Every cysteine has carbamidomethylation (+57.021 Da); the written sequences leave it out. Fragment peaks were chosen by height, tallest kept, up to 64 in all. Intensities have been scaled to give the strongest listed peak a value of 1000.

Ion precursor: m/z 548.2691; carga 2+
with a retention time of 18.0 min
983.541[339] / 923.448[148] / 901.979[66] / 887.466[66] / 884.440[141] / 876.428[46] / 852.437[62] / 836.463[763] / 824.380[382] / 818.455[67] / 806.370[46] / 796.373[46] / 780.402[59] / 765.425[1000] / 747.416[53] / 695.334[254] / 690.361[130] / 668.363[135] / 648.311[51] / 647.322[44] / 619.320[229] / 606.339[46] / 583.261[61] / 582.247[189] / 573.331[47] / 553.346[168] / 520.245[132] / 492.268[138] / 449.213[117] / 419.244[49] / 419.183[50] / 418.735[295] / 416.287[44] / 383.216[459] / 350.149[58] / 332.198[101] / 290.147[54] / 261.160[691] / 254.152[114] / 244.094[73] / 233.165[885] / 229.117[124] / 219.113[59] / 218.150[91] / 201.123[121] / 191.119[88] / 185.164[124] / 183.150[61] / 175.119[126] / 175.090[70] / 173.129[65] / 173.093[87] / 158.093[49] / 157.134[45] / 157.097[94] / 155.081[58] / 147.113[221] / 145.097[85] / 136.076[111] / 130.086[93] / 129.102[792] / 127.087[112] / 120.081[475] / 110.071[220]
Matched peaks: y1 +R = 175.119, y2 +D = 290.147, y3 +E = 419.183, y4 +Y = 582.247, y5 +L = 695.334, y6 +E = 824.380, y7 +V = 923.448, b2 +AT = 173.093, y1-NH3 = 158.093, y6-H2O = 806.370, b2-H2O = 155.081, b3-H2O = 254.152, a2 = 145.097, imm(Y) = 136.076
Proposed sequence: ATVELYEDR
Assignment confidence: 0.99
PTMs: none
Precursor mass error: -0.7 ppm
Share of listed intensity explained: 16%
Bond coverage: 7 of 8
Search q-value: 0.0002
From protein: [Pyruvate dehydrogenase (acetyl-transferring)] kinase isozyme 3, mitochondrial (PDK3, Q15120)

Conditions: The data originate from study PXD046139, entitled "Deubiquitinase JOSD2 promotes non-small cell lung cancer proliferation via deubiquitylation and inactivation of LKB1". Organism: Homo sapiens. Sample details: material: cell lysate affinity pull-down. The peptides result from digestion with trypsin. Run on Q Exactive Plus, fragmented with HCD.